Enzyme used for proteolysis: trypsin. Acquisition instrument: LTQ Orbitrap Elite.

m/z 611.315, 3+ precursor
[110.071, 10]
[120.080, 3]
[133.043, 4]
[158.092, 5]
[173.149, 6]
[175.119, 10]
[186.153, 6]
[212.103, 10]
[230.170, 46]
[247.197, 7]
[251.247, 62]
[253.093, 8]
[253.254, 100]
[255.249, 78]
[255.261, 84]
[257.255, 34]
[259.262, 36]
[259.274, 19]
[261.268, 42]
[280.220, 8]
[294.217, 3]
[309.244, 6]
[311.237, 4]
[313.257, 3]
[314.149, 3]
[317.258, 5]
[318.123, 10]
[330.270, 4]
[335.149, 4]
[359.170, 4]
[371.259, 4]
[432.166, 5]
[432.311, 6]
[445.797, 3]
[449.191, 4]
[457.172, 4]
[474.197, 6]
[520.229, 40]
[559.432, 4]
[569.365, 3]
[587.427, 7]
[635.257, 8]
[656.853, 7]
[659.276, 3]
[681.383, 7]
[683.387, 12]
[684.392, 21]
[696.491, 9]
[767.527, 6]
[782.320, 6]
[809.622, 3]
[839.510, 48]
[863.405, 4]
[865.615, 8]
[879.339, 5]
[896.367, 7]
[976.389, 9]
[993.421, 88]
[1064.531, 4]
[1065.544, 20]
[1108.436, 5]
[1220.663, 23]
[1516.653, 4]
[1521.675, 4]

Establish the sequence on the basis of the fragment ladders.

Precursor (3+) at m/z 611.315: neutral mass 1830.923 Da.

y series, reading in from the C-terminus, initial value water plus a proton (19.018):
y1 175.119: +156.101 = R
y2 335.149: +160.030 = C(+57.02)
y3 449.191: +114.042 = N
y4 520.229: +71.038 = A
y5 635.257: +115.028 = D
y6 782.320: +147.063 = F
y7 896.367: +114.047 = N
y8 993.421: +97.054 = P
y9 1108.436: +115.015 = D
Spacing between the final y ion and MH+: 723.49 = a gap that fits H + K(+229.16), after taking off the terminal +229.16 (order open)

b series | from N-terminus | start H+ (1.007):
b1 587.427: +586.420 = K(+229.16) with the terminal +229.16
b3 839.510: +252.083 = a gap that fits D + H (order open)

b 587.427 plus y 1108.436 differs from the neutral mass plus two protons by 137.07 = H

Matched peptide: [+229.1629]-K[+229.1629]HDPNFDANC[+57.0215]R. Calculated mass: 1830.920 Da.

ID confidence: 0.99
Ions assigned: [(110.07, "immonium H"), (120.08, "immonium F"), (133.04, "immonium C(cam)"), (158.09, "y1-17"), (175.12, "y1"), (230.17, "cleaved tag"), (294.22, "b1^2"), (318.12, "y2-17"), (335.15, "y2"), (359.17, "PNF internal"), (432.17, "y3-17"), (449.19, "y3"), (474.20, "DPNF internal"), (520.23, "y4"), (559.43, "a1"), (587.43, "b1"), (635.26, "y5"), (656.85, "b7^2"), (659.28, "PNFDAN internal"), (696.49, "a2"), (782.32, "y6"), (839.51, "b3"), (879.34, "y7-17"), (896.37, "y7"), (976.39, "y8-17"), (993.42, "y8"), (1108.44, "y9")]